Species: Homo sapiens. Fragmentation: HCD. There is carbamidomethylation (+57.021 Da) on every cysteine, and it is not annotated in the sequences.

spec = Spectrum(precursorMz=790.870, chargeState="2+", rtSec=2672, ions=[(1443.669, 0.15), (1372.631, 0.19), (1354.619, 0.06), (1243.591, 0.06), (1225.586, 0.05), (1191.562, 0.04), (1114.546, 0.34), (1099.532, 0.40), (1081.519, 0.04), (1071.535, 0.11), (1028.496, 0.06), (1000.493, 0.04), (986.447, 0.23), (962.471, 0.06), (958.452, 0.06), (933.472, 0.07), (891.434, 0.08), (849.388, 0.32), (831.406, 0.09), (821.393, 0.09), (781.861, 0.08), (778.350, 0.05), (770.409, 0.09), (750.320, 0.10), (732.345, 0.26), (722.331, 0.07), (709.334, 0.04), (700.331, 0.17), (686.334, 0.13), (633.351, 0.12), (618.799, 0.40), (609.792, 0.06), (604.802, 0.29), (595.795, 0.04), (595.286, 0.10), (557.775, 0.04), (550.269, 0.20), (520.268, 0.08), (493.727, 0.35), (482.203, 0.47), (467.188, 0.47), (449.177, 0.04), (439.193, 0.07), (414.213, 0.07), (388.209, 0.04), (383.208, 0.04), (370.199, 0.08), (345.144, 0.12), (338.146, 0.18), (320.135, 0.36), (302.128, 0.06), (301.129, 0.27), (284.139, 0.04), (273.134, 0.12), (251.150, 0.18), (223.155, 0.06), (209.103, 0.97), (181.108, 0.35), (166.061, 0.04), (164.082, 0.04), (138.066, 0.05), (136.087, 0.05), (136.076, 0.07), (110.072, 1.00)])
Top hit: HAEEPWVHLHYY
Match confidence: very high, 99%
Modifications: none
Monoisotopic mass: 1579.7208 Da
Share of listed intensity explained: 88%
Species: Homo sapiens
Measured neutral mass: 1579.725 Da
Order not fixed by the main ion series: P5-W6
Fragment annotation: 345.144 is y2; 482.203 is y3; 595.286 is y4; 732.345 is y5; 831.406 is y6; 1114.546 is y8; 557.775 is y8 2+; 1243.591 is y9; 1372.631 is y10; 1443.669 is y11; 722.331 is y11 2+; 209.103 is b2; 338.146 is b3; 467.188 is b4; 750.320 is b6; 849.388 is b7; 986.447 is b8; 493.727 is b8 2+; 1099.532 is b9; 550.269 is b9 2+; 618.799 is b10 2+; 700.331 is b11 2+; 1225.586 is y9-H2O; 1354.619 is y10-H2O; 320.135 is b3-H2O; 449.177 is b4-H2O; 1081.519 is b9-H2O; 609.792 is b10-H2O 2+; 181.108 is a2; 439.193 is a4; 821.393 is a7; 958.452 is a8; 1071.535 is a9; 781.861 is parent-H2O 2+; 223.155 is HL-CO internal; 251.150 is HL internal; 273.134 is HY-CO internal; 284.139 is PW internal; 301.129 is HY internal; 383.208 is PWV internal; 388.209 is HLH internal; 414.213 is LHY internal; 520.268 is PWVH internal; 633.351 is PWVHL internal; 770.409 is PWVHLH internal; 110.072 is Imm-H; 136.076 is Imm-Y